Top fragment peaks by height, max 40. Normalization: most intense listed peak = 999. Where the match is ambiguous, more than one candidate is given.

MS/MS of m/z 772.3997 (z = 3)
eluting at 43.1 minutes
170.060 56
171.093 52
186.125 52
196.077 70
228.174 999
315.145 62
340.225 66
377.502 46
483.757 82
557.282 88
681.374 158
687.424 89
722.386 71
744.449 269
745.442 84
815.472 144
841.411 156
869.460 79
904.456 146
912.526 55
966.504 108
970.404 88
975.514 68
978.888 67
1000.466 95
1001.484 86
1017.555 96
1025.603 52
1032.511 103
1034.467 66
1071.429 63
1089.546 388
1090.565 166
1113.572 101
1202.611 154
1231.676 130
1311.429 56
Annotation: 687.424: y7, 744.449: y8 +G, 815.472: y9 +A, 975.514: y10 +C(cam), 1032.511: y11 +G, 1089.546: y12 +G, 1202.611: y13 +I, 186.125: b2 +GK, 1000.466: b9, 1113.572: b10 +L, 557.282: b10++
Leading candidate: GKPDDPLNYLIGGC(cam)AGGLTLGAR (high, 90%)
Modifications: carbamidomethylation on C14
Formula: C100H163N29O32S
Precursor error: +1.4 ppm
Matched intensity: 33%
Cleavages seen: 9 of 22
Neutral mass: 2314.177 Da

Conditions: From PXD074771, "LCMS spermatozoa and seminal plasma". Source species: Equus caballus. Conditions of this sample: material: spermatozoa (semen pellet). Peptides were produced with trypsin as the protease. Acquisition details: instrument Q Exactive HF, fragmentation HCD.